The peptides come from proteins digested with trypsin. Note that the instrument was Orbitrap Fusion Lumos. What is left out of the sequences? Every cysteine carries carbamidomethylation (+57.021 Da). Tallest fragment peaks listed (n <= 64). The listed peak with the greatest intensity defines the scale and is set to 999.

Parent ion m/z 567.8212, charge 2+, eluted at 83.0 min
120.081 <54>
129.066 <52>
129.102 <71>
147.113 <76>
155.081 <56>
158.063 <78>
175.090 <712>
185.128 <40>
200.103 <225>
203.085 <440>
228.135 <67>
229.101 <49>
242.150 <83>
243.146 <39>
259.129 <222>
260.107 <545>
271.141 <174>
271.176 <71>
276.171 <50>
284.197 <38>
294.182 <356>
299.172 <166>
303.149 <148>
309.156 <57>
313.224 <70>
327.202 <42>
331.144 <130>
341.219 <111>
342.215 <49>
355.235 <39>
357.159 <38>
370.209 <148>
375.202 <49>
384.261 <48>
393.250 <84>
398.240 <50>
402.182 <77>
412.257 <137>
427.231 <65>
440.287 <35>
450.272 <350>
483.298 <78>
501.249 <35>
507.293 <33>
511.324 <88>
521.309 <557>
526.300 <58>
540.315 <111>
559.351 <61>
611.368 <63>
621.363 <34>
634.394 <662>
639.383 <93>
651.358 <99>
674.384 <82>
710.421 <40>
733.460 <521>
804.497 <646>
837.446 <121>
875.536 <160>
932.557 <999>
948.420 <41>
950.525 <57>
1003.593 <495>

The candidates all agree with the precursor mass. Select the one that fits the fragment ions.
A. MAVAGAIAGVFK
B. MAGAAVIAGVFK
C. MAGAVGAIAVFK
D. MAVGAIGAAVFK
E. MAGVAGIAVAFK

It's B: MAGAAVIAGVFK.

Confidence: 99%
Marked peaks: 147.113 -> y1, 294.182 -> y2, 393.250 -> y3, 450.272 -> y4, 521.309 -> y5, 634.394 -> y6, 733.460 -> y7, 804.497 -> y8, 875.536 -> y9, 932.557 -> y10, 1003.593 -> y11, 203.085 -> b2, 260.107 -> b3, 331.144 -> b4, 402.182 -> b5, 501.249 -> b6, 129.102 -> y1-H2O, 276.171 -> y2-H2O, 175.090 -> a2, 303.149 -> a4, 129.066 -> internal AG, 185.128 -> internal IA, 200.103 -> internal AGA, 228.135 -> internal AGV, 242.150 -> internal AAV, 271.141 -> internal AGAA, 284.197 -> internal AVI, 299.172 -> internal GAAV, 341.219 -> internal VIAG, 355.235 -> internal AAVI, 375.202 -> internal AGVF, 120.081 -> F immonium